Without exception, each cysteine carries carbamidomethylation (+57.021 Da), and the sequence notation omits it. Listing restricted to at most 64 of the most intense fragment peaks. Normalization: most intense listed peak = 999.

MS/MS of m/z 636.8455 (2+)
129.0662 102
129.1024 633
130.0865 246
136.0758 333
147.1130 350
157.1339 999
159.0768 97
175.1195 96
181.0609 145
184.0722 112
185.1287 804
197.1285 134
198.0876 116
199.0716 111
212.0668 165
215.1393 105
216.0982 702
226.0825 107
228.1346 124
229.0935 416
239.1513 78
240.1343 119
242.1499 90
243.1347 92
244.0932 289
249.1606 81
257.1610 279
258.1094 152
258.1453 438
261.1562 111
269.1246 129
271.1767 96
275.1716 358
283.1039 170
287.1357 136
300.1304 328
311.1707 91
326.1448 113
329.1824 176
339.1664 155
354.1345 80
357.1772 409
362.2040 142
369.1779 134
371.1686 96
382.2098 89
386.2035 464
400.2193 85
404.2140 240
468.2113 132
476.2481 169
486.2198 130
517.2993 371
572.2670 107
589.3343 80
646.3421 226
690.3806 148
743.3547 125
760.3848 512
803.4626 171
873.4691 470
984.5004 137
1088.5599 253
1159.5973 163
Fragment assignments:
m/z 147.1130: y1+
m/z 275.1716: y2+
m/z 404.2140: y3+
m/z 517.2993: y4+
m/z 646.3421: y5+
m/z 760.3848: y6+
m/z 873.4691: y7+
m/z 1088.5599: y9+
m/z 1159.5973: y10+
m/z 185.1287: b2+
m/z 400.2193: b4+
m/z 129.1024: y1-H2O+
m/z 130.0865: y1-NH3+
m/z 257.1610: y2-H2O+
m/z 258.1453: y2-NH3+
m/z 386.2035: y3-H2O+
m/z 743.3547: y6-NH3+
m/z 984.5004: y8-NH3+
m/z 382.2098: b4-H2O+
m/z 157.1339: a2+
m/z 159.0768: internal-AS
m/z 198.0876: internal-SQ-H2O
m/z 215.1393: internal-EL-CO
m/z 216.0982: internal-SQ
m/z 226.0825: internal-NE-H2O
m/z 228.1346: internal-LN
m/z 242.1499: internal-QL
m/z 243.1347: internal-EL
m/z 244.0932: internal-NE
m/z 258.1094: internal-EQ
m/z 269.1246: internal-ASQ-H2O
m/z 287.1357: internal-ASQ
m/z 311.1707: internal-SQL-H2O
m/z 329.1824: internal-SQL
m/z 339.1664: internal-LNE-H2O
m/z 357.1772: internal-LNE
m/z 486.2198: internal-NELE
Call: IASQLNELEQK
Conf.: 0.99
Not ruled out: none found
PTMs: none; Error: +3.4 ppm; Matched intensity: 72%; Bond coverage: 9 of 10; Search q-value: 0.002; From protein: Flagellar assembly protein FliH (TDE_1217, Q73ND8); Residues: 282-292; Organism: Treponema denticola; Measured neutral mass: 1271.676 Da; Stretches of unproven order: S3-Q4

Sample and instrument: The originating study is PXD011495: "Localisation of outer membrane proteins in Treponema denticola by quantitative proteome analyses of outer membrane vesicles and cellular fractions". The sample derives from Treponema denticola ATCC 35405. Conditions of this sample: strain: ATCC 35405. Digest: trypsin. The peptide ions were fragmented by HCD; the mass spectrometer was Q Exactive.